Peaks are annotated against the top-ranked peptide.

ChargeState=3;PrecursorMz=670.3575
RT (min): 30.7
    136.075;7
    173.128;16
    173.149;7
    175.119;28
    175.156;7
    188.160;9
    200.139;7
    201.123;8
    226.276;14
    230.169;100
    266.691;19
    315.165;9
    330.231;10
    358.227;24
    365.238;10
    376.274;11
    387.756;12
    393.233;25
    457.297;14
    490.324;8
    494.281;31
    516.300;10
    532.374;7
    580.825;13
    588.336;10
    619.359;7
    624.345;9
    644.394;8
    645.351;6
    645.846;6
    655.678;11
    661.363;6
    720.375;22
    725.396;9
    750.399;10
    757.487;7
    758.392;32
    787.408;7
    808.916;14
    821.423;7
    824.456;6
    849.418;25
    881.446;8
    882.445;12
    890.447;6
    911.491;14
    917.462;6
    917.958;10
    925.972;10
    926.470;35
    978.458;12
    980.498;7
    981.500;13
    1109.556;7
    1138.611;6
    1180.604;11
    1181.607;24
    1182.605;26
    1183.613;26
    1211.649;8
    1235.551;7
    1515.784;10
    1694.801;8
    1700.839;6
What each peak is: 175.119 y1, 532.374 y2, 266.691 y2²⁺, 387.756 y4²⁺, 516.300 y6²⁺, 580.825 y7²⁺, 645.351 y8²⁺, 1515.784 y10, 758.392 y10²⁺, 808.916 y11²⁺, 393.233 b1, 494.281 b2, 720.375 b4, 849.418 b5, 978.458 b6, 1235.551 b8, 644.394 y3-NH3, 365.238 a1, 821.423 a5, 136.075 Imm-Y, 230.169 tag ion, 645.846 y8²⁺ isotope
Potential peptides:
1) [TMT6plex]-YTPEEEQELEK[TMT6plex]R (almost certain, 99%)
Calculated monoisotopic mass: 2008.0519 Da; Intensity explained: 47%; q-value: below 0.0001; Protein: Protein ITPRID2 (ITPRID2, P28290); Location: 775-786; Protein's organism: Homo sapiens; Neutral mass: 2008.051 Da; Stretches of unproven order: P3-E4, Q7-E8, L9-E10

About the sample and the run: Taxonomy: Homo sapiens. Experimental condition: strain: SaOS-2; material: osteosarcoma cells; tmt mix: MST4 overexpression and empty vector control, three replicates each. Peptides were generated by digestion with trypsin. The peptide ions were fragmented by HCD; the mass spectrometer was Orbitrap Fusion.